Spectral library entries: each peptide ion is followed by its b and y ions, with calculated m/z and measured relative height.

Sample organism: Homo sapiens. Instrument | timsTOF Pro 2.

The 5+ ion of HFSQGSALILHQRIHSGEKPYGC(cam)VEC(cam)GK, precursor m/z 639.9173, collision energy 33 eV
204.134/468 <y2>
279.127/868 <b5++>
285.135/949 <b2>
364.165/543 <y3>
372.167/462 <b3>
414.704/818 <b8++>
493.208/368 <y4>
535.226/949 <y9++>
557.247/450 <b5>
592.276/412 <y5>
596.317/418 <b11++>
644.279/593 <b6>
660.346/868 <b12++>
715.316/924 <b7>
735.821/955 <y13++>
738.397/680 <b13++>
752.307/506 <y6>
809.328/749 <y7>
828.400/999 <b8>
860.893/231 <y15++>
863.468/368 <b15++>
941.484/593 <b9>
972.391/350 <y8>
1054.568/219 <b10>
1069.444/431 <y9>
1128.044/431 <y19++>

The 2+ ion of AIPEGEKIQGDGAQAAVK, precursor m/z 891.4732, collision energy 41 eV
516.314/785 <y5>
644.373/999 <y7>
816.421/910 <y9>
944.480/624 <y10>
966.525/473 <b9>

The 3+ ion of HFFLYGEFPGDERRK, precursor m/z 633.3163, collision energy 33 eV
285.135/724 <b2>
303.214/240 <y2>
432.203/479 <b3>
459.315/386 <y3>
502.767/999 <y8++>
545.287/269 <b4>
567.289/473 <y9++>
588.358/362 <y4>
677.331/678 <y11++>
703.385/409 <y5>
708.350/415 <b5>
733.873/899 <y12++>
765.372/210 <b6>
807.407/719 <y13++>
857.459/467 <y7>
876.418/298 <b14++>
880.941/970 <y14++>
894.414/391 <b7>

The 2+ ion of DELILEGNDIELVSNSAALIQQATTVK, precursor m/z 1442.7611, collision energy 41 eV
246.181/609 <y2>
347.229/999 <y3>
519.314/542 <y5>
647.372/323 <y6>
713.372/676 <b6>
770.393/875 <b7>
775.431/476 <y7>
884.436/828 <b8>
999.463/285 <b9>
1001.599/342 <y9>
1344.748/837 <y13>
1431.780/457 <y14>
1453.742/866 <b13>

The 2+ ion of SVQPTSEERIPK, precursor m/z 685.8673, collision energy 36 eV
244.166/246 <y2>
315.166/191 <b3>
357.250/74 <y3>
412.219/108 <b4>
513.267/102 <b5>
513.351/83 <y4>
600.299/59 <b6>
642.393/95 <y5>
729.341/85 <b7>
771.436/96 <y6>
858.384/23 <b8>
858.468/57 <y7>
959.516/132 <y8>
1014.485/46 <b9>
1056.568/999 <y9>
1127.569/113 <b10>
1184.627/85 <y10>
1224.622/50 <b11>

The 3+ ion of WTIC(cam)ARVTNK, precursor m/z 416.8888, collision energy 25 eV
401.218/257 <b3>
424.724/923 <y7++>
461.272/939 <y4>
481.266/999 <y8++>
531.790/923 <y9++>
551.777/939 <b9++>
617.373/545 <y5>
688.410/538 <y6>
848.441/863 <y7>
961.525/447 <y8>

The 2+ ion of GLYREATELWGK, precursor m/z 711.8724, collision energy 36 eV
390.214/999 <y3>
490.277/597 <b4>
503.298/538 <y4>
632.340/514 <y5>
690.357/544 <b6>
791.405/585 <b7>
804.425/561 <y7>
920.447/497 <b8>
1033.531/355 <b9>
1219.611/325 <b10>
1276.632/307 <b11>

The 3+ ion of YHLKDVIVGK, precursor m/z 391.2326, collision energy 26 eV
204.134/699 <y2>
301.130/161 <b2>
303.203/517 <y3>
329.171/999 <b5++>
414.214/629 <b3>
416.287/650 <y4>
515.355/335 <y5>
542.309/259 <b4>
657.336/524 <b5>
756.404/154 <b6>
758.477/573 <y7>
869.488/776 <b7>

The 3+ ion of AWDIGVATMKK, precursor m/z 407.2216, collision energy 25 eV
406.248/999 <y3>
481.771/266 <y9++>
537.276/940 <b10++>
578.333/616 <y5>
677.401/208 <y6>
734.423/757 <y7>
847.507/108 <y8>
962.534/458 <y9>